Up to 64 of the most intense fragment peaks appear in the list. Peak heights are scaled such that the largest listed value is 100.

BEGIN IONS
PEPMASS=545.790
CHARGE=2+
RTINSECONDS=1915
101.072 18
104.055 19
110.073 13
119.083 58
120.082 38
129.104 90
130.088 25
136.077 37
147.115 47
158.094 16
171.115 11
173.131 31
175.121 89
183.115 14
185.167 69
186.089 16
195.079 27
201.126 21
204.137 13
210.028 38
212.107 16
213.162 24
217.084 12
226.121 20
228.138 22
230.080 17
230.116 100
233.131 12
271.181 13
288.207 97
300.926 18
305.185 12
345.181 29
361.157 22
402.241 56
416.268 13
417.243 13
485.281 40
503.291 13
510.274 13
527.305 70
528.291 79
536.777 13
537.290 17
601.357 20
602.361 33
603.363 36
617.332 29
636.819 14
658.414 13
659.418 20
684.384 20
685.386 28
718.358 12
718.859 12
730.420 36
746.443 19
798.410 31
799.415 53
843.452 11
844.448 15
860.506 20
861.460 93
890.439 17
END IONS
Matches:
#1 TQMLNTPTGK, 0.99
Modifications: none; Monoisotopic mass: 1089.5488 Da; Share of listed intensity explained: 33%; Cleavages seen: 8 of 9; Residues the ladder does not order: T1-Q2
Fragment assignments: 101.07 is imm Q; 104.06 is imm M; 129.10 is y1-H2O; 130.09 is y1-NH3; 147.12 is y1; 204.14 is y2; 212.11 is b2-H2O; 230.12 is b2; 305.19 is y3; 361.16 is b3; 402.24 is y4; 485.28 is y5-H2O; 503.29 is y5; 536.78 is precursor-H2O^2; 617.33 is y6; 730.42 is y7; 843.45 is y8-H2O; 861.46 is y8

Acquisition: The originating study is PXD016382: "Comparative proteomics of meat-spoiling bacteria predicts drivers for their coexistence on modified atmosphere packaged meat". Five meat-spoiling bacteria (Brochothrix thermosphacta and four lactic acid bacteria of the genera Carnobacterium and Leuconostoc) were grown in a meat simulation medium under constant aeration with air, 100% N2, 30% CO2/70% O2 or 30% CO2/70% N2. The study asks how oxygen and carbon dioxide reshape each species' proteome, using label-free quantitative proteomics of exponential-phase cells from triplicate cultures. Conditions of this sample: material: bacterial cells; medium: meat simulation medium; time: exponential growth phase. Digest: trypsin. Data were collected with HCD fragmentation on Q Exactive HF-X.